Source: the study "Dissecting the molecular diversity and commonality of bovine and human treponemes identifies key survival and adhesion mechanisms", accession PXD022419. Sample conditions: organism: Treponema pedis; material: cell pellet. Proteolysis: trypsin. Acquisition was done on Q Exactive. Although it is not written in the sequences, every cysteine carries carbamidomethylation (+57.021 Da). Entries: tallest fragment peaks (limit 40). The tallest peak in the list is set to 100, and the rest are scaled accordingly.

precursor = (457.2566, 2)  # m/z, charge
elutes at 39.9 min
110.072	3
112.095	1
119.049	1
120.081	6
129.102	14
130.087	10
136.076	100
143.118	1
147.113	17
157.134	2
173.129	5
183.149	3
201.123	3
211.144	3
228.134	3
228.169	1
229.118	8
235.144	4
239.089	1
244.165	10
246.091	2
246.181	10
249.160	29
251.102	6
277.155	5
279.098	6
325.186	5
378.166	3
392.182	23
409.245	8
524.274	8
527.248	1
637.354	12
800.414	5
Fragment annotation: 147.11 (y1+ +K); 246.18 (y2+ +V); 409.25 (y3+ +Y); 524.27 (y4+ +D); 637.35 (y5+ +I); 800.41 (y6+ +Y); 277.16 (b2+ +LY); 129.10 (y1-H2O+); 130.09 (y1-NH3+); 228.17 (y2-H2O+); 249.16 (a2+); 201.12 (internal ID-CO); 229.12 (internal ID); 251.10 (internal DY-CO); 279.10 (internal DY); 378.17 (internal DYV); 392.18 (internal YID); 136.08 (Y immonium)
Top candidate: LYIDYVK
Confidence: 0.99
Chemical formula: C45H68N8O12
Calculated monoisotopic mass: 912.4957 Da
Cleavages seen: 6 of 6
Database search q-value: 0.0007
Precursor neutral mass: 912.499 Da